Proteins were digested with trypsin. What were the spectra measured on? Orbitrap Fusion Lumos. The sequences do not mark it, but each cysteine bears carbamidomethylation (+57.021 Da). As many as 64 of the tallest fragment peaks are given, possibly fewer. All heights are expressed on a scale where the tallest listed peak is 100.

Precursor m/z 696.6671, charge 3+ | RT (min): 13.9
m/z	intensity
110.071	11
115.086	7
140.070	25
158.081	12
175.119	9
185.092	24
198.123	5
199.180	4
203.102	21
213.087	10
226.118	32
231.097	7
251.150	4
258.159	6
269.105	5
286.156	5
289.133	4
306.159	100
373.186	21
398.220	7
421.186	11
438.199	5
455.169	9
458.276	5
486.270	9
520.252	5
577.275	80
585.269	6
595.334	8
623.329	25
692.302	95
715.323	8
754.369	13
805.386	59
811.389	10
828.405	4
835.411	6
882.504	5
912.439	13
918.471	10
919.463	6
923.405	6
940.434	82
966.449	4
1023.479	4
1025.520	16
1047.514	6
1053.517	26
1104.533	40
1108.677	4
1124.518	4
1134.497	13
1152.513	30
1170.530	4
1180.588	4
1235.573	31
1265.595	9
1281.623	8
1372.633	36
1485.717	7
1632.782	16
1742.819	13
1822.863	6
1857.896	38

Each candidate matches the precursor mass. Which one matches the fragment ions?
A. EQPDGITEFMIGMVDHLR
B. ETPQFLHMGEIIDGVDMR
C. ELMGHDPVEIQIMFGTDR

B

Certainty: high
Ion assignments: Imm-H = 110.071, y1 = 175.119, internal-PQ-CO = 198.123, a2 = 203.102, b2-H2O = 213.087, internal-PQ = 226.118, b2 = 231.097, internal-LH = 251.150, internal-HM = 269.105, y2-NH3 = 289.133, y2 = 306.159, internal-PQF = 373.186, internal-FLH = 398.220, y3 = 421.186, b4-H2O = 438.199, internal-HMGE = 455.169, internal-PQFL = 486.270, y4 = 520.252, y5 = 577.275, b5-H2O = 585.269, internal-PQFLH = 623.329, y6 = 692.302, internal-PQFLHM = 754.369, y7 = 805.386, b7-H2O = 835.411, y8 = 918.471, b8-H2O = 966.449, b9-H2O = 1023.479, y9 = 1047.514, y10 = 1104.533, b10-H2O = 1152.513, b10 = 1170.530, y11 = 1235.573, b11-H2O = 1265.595, y12 = 1372.633, y13 = 1485.717, y14 = 1632.782, y15-H2O = 1742.819, y16 = 1857.896